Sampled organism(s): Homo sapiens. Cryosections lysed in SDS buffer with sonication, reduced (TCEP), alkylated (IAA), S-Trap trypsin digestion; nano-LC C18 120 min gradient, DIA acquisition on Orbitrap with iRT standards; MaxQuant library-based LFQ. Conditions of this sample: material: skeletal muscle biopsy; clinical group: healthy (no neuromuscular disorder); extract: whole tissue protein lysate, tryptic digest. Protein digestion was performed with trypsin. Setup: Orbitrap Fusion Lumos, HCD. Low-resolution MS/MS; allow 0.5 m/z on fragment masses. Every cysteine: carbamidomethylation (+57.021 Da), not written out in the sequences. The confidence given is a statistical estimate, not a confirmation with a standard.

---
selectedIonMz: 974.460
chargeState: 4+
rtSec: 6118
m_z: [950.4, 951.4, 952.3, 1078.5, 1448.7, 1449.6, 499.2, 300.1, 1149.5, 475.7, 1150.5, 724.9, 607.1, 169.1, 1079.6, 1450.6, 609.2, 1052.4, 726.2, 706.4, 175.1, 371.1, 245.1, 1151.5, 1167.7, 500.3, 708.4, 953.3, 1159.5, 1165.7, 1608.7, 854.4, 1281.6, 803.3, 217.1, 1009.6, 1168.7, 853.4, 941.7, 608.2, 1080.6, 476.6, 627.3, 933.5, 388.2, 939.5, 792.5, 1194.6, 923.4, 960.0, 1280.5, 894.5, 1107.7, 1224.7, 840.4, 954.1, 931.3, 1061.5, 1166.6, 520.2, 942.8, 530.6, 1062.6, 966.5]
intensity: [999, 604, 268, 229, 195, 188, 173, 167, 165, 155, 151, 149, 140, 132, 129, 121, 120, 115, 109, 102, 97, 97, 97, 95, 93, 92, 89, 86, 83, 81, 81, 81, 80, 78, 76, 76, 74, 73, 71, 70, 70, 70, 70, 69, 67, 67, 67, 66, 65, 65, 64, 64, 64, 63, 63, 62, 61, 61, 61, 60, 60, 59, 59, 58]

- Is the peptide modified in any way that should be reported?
  No, none to report.

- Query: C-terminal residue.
  Arginine [R].

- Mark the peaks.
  [(175.1, "y1"), (520.2, "y4"), (607.1, "y5"), (706.4, "y6"), (853.4, "y7"), (950.4, "y8"), (475.7, "y8++"), (1078.5, "y9"), (1149.5, "y10"), (1280.5, "y11"), (1448.7, "y13"), (724.9, "y13++"), (627.3, "b5"), (726.2, "b6"), (840.4, "b7"), (939.5, "b8"), (1167.7, "b22++"), (1061.5, "y9-NH3"), (609.2, "b5-H2O"), (608.2, "y5 13C"), (951.4, "y8 13C"), (1079.6, "y9 13C"), (1150.5, "y10 13C"), (1449.6, "y13 13C")]

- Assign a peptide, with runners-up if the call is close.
  DTCSYVNVEDVSGAISHLSLGEIPAMAQPFVSSEER - 99%